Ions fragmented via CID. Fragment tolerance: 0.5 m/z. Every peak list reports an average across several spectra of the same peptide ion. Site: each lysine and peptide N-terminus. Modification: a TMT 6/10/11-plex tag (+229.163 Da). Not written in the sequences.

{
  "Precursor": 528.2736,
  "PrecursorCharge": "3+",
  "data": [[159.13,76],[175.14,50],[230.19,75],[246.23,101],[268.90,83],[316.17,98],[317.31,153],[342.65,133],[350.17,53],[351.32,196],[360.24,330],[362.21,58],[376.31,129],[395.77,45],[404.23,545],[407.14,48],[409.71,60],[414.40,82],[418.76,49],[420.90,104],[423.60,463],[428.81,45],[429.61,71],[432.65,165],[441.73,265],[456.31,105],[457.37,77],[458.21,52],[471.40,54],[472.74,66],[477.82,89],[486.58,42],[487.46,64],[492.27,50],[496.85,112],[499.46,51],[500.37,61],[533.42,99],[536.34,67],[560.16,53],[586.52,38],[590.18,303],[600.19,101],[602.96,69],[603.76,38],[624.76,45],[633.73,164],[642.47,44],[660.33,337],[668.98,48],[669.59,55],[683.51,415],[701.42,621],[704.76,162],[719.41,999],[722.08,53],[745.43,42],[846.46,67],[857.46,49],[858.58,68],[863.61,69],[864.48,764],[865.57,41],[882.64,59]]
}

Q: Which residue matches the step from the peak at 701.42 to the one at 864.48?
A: Between the peaks lies a gap of 163.06, matching tyrosine (Y), for which the residue mass is 163.06.

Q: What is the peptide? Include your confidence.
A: AADLTYWESAAR (very high, 99%)

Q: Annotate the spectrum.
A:
719.41 → y6
864.48 → b6
701.42 → b5
404.23 → y4
683.51 → b5-H2O
660.33 → b10-H2O++
360.24 → y6++
590.18 → b8++
441.73 → y7++
351.32 → y6-H2O++ or b5++
432.65 → b6++ or y7-H2O++
704.76 → b11++
317.31 → y3
246.23 → y2
533.42 → y5
159.13 → imm(W)
846.46 → b6-H2O
492.27 → y8++
175.14 → y1
865.57 → b6 isotope

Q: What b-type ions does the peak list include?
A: b5, b6, b8 and b11.

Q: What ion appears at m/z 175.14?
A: The m/z 175.14 peak is y1, meaning the last residue (R), charge 1+.